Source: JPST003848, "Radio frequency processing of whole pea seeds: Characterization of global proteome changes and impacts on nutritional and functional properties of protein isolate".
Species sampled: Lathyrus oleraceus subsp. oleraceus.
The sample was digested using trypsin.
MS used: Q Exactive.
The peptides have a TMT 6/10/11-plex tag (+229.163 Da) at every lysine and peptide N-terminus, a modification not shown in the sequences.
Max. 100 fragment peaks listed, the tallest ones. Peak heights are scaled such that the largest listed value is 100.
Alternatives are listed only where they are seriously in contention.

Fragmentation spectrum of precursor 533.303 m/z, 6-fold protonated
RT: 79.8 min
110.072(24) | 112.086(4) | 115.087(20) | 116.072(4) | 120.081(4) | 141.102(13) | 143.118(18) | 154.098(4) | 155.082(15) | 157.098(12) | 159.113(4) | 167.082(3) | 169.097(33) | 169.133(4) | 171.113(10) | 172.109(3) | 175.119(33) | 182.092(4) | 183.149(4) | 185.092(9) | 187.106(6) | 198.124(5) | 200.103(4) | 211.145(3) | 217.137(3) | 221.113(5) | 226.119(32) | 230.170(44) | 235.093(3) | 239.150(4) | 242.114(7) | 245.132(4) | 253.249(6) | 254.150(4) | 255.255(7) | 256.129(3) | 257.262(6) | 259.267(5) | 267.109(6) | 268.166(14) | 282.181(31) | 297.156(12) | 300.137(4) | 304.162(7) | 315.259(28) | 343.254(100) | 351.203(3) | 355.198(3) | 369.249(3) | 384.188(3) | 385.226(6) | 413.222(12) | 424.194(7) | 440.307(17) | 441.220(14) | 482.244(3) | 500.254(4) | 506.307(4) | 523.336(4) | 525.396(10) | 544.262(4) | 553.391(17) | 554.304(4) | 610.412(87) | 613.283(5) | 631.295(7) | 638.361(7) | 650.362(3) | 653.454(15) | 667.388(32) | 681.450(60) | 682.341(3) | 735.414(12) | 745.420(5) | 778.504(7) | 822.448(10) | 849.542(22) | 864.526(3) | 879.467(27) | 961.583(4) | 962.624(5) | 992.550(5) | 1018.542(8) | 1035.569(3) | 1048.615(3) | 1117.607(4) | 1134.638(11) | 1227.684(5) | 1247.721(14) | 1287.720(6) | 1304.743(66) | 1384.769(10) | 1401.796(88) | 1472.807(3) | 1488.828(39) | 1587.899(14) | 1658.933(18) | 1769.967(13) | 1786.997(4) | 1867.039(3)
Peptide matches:
1. LPLGAPALMMSPQAVSPGLVRPDLLHER | 99%
Mods: only the fixed ones | Molecular formula: C140[13C]4H241N38[15N]O38S2 | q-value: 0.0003
Peaks accounted for:
175.119	y1
304.162	y2
441.220	y3
221.113	y3^2
554.304	y4
667.388	y5
879.467	y7
1035.569	y8
1134.638	y9
1247.721	y10
1304.743	y11
1401.796	y12
1488.828	y13
1587.899	y14
1658.933	y15
1786.997	y16
343.254	b1
440.307	b2
553.391	b3
610.412	b4
681.450	b5
778.504	b6
849.542	b7
962.624	b8
424.194	y3-17
650.362	y5-17
1018.542	y8-17
1117.607	y9-17
1287.720	y11-17
1384.769	y12-17
1769.967	y16-17
315.259	a1
525.396	a3
653.454	a5
141.102	AP-28 internal
143.118	LG-28 internal
155.082	PG internal
157.098	SP-28 internal
159.113	VS-28 internal
167.082	SP-18 internal
169.097	AP internal
171.113	LG internal
172.109	QA-28 internal
183.149	PL-28 internal
185.092	SP internal
187.106	VS internal
198.124	PQ-28 internal
200.103	QA internal
211.145	PL internal
217.137	LM-28 internal
226.119	PQ internal
242.114	SPG internal
245.132	LM internal
267.109	HE internal
268.166	PLG internal
282.181	PAL internal
297.156	PQA internal
355.198	AVSP internal
384.188	SPQA internal
413.222	PALM internal
523.336	PGLVR internal
544.262	PALMM internal
631.295	PALMMS internal
110.072	imm H
112.086	imm R-17
230.170	whole tag